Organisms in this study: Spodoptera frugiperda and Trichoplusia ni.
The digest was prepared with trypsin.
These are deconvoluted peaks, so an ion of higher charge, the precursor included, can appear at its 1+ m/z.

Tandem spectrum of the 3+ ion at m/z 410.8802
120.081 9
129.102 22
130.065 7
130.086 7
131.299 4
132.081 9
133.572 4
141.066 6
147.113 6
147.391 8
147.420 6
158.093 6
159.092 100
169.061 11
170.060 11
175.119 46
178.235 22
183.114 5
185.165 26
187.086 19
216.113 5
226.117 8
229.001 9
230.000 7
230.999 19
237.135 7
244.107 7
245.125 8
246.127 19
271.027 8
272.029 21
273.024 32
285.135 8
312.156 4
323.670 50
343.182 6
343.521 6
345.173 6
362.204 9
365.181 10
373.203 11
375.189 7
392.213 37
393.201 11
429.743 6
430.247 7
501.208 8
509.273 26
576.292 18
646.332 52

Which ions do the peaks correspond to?
147.113 [y1] | 362.204 [y3] | 509.273 [y4] | 646.332 [y5] | 323.670 [y5++] | 373.203 [y6++] | 429.743 [y7++] | 129.102 [y1-H2O] | 130.086 [y1-NH3] | 169.061 [b2-H2O] | 120.081 [Imm-F] | 159.092 [Imm-W]

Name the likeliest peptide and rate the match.
#1 EGWLVHFTNK	0.99

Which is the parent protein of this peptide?
protein kinase C (LOC118275672, A0A9R0DDQ4, Spodoptera frugiperda), residues 403 to 412; number of other genes with the same peptide: 2.